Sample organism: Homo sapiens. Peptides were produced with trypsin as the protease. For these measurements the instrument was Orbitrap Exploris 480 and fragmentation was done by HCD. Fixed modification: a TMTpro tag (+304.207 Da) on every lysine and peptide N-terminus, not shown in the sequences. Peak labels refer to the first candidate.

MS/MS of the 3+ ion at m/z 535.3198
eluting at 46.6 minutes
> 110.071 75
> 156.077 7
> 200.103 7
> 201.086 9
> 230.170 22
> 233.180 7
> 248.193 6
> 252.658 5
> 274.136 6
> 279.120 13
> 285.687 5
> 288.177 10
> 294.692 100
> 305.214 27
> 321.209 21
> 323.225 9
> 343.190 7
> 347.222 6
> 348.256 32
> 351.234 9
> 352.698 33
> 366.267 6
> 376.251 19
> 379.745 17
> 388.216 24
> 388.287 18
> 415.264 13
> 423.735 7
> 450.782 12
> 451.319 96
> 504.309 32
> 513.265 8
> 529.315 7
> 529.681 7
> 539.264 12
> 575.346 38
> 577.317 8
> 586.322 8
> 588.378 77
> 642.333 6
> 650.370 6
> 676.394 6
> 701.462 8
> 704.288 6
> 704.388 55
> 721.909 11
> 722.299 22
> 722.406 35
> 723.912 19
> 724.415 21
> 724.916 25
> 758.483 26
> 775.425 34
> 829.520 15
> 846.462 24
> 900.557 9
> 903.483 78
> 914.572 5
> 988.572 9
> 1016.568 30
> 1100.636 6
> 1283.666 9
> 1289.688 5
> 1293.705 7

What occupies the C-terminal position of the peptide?
Lysine, written K.

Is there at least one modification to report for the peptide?
Negative.

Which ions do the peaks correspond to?
* 451.32 = y1 +K
* 588.38 = y2 +H
* 294.69 = y2²⁺
* 701.46 = y3 +L
* 351.23 = y3²⁺
* 758.48 = y4 +G
* 379.75 = y4²⁺
* 829.52 = y5 +A
* 415.26 = y5²⁺
* 900.56 = y6 +A
* 450.78 = y6²⁺
* 1100.64 = y8 +AE
* 376.25 = b1 +A
* 504.31 = b2 +Q
* 575.35 = b3 +A
* 704.39 = b4 +E
* 775.43 = b5 +A
* 846.46 = b6 +A
* 903.48 = b7 +G
* 1016.57 = b8 +L
* 577.32 = b9²⁺ +H
* 348.26 = a1
* 676.39 = a4
* 988.57 = a8
* 529.32 = parent-H2O³⁺
* 200.10 = int QA
* 201.09 = int AE
* 110.07 = H immonium
* 305.21 = whole tag

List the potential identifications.
AQAEAAGLHK (high)